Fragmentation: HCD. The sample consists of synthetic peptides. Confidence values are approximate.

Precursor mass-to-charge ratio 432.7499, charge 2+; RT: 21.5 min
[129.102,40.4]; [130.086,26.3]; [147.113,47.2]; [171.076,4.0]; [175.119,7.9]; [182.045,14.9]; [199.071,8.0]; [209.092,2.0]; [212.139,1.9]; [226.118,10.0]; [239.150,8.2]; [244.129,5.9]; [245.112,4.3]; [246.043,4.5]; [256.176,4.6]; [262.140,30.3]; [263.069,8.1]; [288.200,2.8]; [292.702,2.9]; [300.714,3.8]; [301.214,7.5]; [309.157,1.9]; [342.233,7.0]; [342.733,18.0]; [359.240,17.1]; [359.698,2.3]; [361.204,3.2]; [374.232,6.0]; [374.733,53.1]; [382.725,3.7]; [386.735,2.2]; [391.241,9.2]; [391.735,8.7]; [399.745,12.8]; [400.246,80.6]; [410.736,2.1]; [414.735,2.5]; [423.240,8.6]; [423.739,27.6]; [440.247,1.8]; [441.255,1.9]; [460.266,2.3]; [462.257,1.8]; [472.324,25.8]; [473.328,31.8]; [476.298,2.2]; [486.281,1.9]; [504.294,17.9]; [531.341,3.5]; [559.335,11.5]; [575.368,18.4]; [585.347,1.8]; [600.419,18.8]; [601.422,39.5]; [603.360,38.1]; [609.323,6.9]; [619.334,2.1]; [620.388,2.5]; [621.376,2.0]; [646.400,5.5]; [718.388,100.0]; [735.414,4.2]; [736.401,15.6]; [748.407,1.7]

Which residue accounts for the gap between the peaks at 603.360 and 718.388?
Here the gap is 115.028, a match for aspartate (D) with its residue mass of 115.027.

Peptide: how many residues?
A total of 7 residues.

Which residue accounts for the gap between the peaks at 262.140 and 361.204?
The residue matching the gap of 99.064 is valine (V), residue mass 99.068.

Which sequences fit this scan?
1) VRFTVDK (confident, 99%)

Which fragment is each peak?
129.102,y1-H2O
130.086,y1-NH3
147.113,y1
239.150,b2-NH3
244.129,y2-H2O
245.112,y2-NH3
256.176,b2
262.140,y2
359.698,b6++
361.204,y3
462.257,y4
476.298,a4
486.281,b4-H2O
504.294,b4
575.368,a5
585.347,b5-H2O
603.360,b5
609.323,y5
718.388,b6

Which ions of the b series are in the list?
b2, b4, b5 and b6.

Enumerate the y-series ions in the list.
y1, y2, y3, y4 and y5.

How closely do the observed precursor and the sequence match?
Using the theoretical m/z of 432.7505, one obtains an error of -1.4 ppm.

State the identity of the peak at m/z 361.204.
m/z 361.204, ion y3, the last 3 residues (VDK), charge 1+.